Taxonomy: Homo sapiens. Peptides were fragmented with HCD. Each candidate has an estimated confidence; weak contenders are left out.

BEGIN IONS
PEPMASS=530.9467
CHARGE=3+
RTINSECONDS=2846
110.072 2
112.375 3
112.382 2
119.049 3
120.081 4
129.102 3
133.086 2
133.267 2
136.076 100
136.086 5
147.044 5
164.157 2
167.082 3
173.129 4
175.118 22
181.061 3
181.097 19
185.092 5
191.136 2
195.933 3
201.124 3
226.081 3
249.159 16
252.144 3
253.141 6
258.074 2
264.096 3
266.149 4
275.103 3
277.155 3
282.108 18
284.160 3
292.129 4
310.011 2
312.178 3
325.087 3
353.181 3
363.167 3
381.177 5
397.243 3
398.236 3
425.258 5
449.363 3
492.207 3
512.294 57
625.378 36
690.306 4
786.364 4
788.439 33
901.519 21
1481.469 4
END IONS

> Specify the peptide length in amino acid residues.
Residues: 13.

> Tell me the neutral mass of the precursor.
Evaluating 3 × (m/z − 1.00728) gives 1589.818 Da.

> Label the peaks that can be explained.
y1: 175.118
y2: 312.178
y3: 425.258
y4: 512.294
y5: 625.378
y6: 788.439
y7: 901.519
b2: 292.129
b6: 690.306
b2-NH3: 275.103
b7-NH3: 786.364
int PS-H2O: 167.082
int IS-CO: 173.129
int PS: 185.092
int IS: 201.124
int LY-CO: 249.159
int PSV-H2O: 266.149
int LY: 277.155
int PSV: 284.160
int PSVL: 397.243
immonium H: 110.072
immonium Y: 136.076

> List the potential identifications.
1. YQDPSVLYISLHR	secure

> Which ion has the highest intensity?
m/z 136.076, ion immonium Y, the immonium ion of tyrosine.

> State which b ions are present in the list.
b2 and b6.

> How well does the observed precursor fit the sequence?
The calculated m/z is 530.9473, so the error is -1.2 ppm.